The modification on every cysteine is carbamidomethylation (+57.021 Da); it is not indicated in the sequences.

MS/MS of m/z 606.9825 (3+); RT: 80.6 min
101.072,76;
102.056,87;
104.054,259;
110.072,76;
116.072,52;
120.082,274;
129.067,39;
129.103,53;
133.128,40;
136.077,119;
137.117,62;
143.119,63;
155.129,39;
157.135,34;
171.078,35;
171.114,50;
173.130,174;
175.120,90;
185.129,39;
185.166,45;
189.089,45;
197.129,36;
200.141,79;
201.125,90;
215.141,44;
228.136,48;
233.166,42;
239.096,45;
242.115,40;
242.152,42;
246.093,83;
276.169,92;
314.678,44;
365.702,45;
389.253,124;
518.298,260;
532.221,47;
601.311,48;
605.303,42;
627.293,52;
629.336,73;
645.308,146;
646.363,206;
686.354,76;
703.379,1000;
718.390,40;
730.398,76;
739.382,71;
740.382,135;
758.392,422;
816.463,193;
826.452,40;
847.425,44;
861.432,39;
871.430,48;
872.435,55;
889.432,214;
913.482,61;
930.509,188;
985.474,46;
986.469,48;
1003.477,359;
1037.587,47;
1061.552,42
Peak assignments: y1 = 175.120, y2 = 276.169, y3 = 389.253, y4 = 518.298, y5 = 646.363, y6 = 703.379, y7 = 816.463, y8 = 930.509, y9 = 1061.552, b4 = 532.221, b5 = 645.308, b6 = 758.392, b7 = 889.432, b8 = 1003.477, y5-NH3 = 629.336, y5-H2O(2+) = 314.678, y6-NH3 = 686.354, y8-NH3 = 913.482, b5-H2O = 627.293, b6-H2O = 740.382, b7-H2O = 871.430, b8-H2O = 985.474, a1 = 102.056, a6 = 730.398, precursor-NH3(3+) = 601.311, LG-CO internal = 143.119, LG internal = 171.114, IT-H2O internal = 197.129, NL-CO internal = 200.141, IT internal = 215.141, NL internal = 228.136, MN internal = 246.093, imm Q = 101.072, imm M = 104.054, b8-H2O iso1 = 986.469
First choice: EMRDLLMNLGQEITR 99%
PTMs: none
Formula: C75H131N23O25S2
Calculated mass: 1817.9128 Da
Protein match: mRNA export factor GLE1 (GLE1, Q53GS7)
Position in protein: 317-331
Observed mass: 1817.926 Da

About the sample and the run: Sample organism: Homo sapiens. The digesting enzyme was trypsin. Note that fragmentation was by HCD.